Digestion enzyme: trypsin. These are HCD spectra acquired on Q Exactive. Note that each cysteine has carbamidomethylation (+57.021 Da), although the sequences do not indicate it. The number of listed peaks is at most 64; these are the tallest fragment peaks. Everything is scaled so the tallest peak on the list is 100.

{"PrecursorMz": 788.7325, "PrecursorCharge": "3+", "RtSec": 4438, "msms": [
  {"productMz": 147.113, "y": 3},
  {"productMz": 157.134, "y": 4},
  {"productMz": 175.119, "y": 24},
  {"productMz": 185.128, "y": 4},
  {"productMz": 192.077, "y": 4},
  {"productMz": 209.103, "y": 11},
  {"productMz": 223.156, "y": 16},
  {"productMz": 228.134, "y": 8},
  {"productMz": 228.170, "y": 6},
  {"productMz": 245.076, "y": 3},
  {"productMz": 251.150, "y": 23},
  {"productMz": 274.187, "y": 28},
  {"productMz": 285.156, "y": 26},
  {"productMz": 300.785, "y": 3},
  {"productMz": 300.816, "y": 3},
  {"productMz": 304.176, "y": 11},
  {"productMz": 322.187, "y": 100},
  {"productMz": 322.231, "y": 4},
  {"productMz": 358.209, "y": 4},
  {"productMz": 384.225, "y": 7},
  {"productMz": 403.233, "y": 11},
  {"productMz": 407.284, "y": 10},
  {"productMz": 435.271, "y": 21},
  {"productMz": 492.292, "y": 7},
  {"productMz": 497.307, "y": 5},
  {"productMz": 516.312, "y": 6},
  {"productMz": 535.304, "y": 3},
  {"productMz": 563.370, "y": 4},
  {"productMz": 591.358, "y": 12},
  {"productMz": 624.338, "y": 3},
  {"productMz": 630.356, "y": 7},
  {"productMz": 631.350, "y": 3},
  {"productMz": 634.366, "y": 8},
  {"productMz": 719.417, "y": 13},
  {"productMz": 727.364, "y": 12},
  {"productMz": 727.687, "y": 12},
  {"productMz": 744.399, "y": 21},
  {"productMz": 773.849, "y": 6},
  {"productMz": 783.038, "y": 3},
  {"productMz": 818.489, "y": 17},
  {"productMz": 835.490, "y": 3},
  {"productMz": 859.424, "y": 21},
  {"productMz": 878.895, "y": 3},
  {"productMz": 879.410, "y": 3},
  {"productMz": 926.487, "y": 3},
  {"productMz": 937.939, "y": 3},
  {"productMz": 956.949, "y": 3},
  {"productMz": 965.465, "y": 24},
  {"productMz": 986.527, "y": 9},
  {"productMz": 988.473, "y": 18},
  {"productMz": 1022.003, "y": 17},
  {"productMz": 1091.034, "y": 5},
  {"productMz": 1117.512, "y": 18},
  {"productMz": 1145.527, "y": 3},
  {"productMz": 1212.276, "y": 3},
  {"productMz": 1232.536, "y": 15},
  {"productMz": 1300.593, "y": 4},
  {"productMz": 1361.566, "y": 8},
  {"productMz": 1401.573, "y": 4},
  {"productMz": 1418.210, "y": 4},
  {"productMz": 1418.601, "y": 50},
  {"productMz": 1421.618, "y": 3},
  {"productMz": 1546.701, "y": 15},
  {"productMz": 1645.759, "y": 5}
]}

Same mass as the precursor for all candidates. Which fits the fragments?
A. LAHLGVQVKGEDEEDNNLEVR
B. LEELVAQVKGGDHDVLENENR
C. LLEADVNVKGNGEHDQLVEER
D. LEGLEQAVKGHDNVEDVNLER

Answer: A

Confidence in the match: 0.99
Peak annotations: a2 (157.134); y1 (175.119); b2 (185.128); int. AH (209.103); int. HL-CO (223.156); int. VQ (228.134); int. VK (228.170); int. ED (245.076); int. HL (251.150); y2 (274.187); int. GVQ (285.156); b3-H2O (304.176); b3 (322.187); int. GVQV (384.225); y3 (403.233); b4 (435.271); b5 (492.292); y4 (516.312); a6 (563.370); b6 (591.358); b12++ (624.338); y5 (630.356); b7 (719.417); y6-NH3 (727.364); y6 (744.399); y13++ (773.849); b8 (818.489); y7 (859.424); y15-NH3++ (878.895); y17-NH3++ (956.949); y17++ (965.465); y8 (988.473); y18++ (1022.003); y9 (1117.512); y10 (1232.536); y11 (1361.566); y12-NH3 (1401.573); y12 (1418.601); y13 (1546.701); y14 (1645.759)